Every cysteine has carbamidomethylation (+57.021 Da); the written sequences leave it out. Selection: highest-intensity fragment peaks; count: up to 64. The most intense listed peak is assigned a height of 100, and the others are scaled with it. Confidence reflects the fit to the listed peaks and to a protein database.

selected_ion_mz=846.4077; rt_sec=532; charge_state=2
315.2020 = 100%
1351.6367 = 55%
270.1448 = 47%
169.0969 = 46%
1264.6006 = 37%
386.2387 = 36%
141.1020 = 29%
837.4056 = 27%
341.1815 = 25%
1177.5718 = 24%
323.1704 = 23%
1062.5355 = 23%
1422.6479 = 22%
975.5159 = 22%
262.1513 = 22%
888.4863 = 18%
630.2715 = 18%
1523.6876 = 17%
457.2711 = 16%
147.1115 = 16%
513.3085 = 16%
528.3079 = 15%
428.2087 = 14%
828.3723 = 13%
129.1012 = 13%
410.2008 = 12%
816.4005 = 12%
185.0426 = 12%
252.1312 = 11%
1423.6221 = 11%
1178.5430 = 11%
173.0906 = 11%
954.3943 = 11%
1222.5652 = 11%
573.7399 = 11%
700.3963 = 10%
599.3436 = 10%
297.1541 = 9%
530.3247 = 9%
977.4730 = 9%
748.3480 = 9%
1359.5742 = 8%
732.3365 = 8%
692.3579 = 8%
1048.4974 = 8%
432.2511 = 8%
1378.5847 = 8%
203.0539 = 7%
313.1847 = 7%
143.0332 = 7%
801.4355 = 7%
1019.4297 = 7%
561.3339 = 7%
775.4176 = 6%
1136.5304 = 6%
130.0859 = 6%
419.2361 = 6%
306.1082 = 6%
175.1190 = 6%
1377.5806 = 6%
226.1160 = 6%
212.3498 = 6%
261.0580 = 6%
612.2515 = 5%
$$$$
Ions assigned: 147.1115 (y1 +K), 315.2020 (y3 +PA), 386.2387 (y4 +A), 457.2711 (y5 +A), 528.3079 (y6 +A), 599.3436 (y7 +A), 700.3963 (y8 +T), 801.4355 (y9 +T), 888.4863 (y10 +S), 975.5159 (y11 +S), 1062.5355 (y12 +S), 1177.5718 (y13 +D), 1264.6006 (y14 +S), 1351.6367 (y15 +S), 1422.6479 (y16 +A), 169.0969 (b2 +PA), 270.1448 (b3 +T), 341.1815 (b4 +A), 428.2087 (b5 +S), 630.2715 (b7 +SD), 129.1012 (y1-H2O), 130.0859 (y1-NH3), 252.1312 (b3-H2O), 323.1704 (b4-H2O), 410.2008 (b5-H2O), 612.2515 (b7-H2O), 141.1020 (a2), 313.1847 (a4), 837.4056 (parent-H2O^2), 173.0906 (int. AT)
Peptide matches:
- PATASSDSSSTTAAAAPAK: 0.99
Formula: C68H114N20O30 | Calculated mass: 1690.8010 Da | Intensity explained: 69% | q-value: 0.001 | Cleavage: one end was not made by the enzyme

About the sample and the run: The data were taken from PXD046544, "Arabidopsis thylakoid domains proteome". Sampled organism(s): Arabidopsis thaliana. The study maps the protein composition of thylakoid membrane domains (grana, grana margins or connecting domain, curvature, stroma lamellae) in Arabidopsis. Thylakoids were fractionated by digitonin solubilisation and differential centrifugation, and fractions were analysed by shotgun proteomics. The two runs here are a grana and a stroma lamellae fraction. Experimental condition: strain: Col-0; genotype: wild type; material: thylakoid stroma lamellae fraction. Proteolysis was carried out with trypsin. Tandem mass spectra were obtained on Q Exactive by means of HCD fragmentation.